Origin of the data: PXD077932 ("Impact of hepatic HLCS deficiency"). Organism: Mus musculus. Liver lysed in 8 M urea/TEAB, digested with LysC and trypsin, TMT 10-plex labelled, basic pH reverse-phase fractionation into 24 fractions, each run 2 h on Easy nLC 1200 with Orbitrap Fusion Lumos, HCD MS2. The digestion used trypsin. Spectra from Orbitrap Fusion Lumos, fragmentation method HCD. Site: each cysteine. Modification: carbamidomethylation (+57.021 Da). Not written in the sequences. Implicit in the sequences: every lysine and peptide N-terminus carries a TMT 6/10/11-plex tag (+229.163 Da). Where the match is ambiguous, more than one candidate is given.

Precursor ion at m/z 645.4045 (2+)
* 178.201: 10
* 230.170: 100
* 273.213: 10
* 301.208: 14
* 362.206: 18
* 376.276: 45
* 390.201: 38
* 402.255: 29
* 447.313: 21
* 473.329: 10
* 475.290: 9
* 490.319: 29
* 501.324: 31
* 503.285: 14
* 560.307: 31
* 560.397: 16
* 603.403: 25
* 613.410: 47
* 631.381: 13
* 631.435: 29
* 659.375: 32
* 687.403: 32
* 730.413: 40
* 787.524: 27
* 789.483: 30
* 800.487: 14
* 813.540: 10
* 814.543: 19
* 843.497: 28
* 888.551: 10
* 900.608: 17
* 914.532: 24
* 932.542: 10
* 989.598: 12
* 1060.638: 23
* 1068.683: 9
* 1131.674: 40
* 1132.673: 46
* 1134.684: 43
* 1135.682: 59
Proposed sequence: CLGVALAK (99%)
Mods: only the fixed ones | Formula: C52[13C]8H106N12[15N]2O14S | Error: +0.1 ppm | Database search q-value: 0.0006 | Residues the ladder does not order: none
Interpreted peaks:
mz,ion
230.17,tag ion
362.21,a1
376.28,y1
390.20,b1
447.31,y2
475.29,a2
503.29,b2
560.31,b3
560.40,y3
631.38,a4
631.44,y4
659.38,b4
730.41,b5
787.52,y6
843.50,b6
900.61,y7
914.53,b7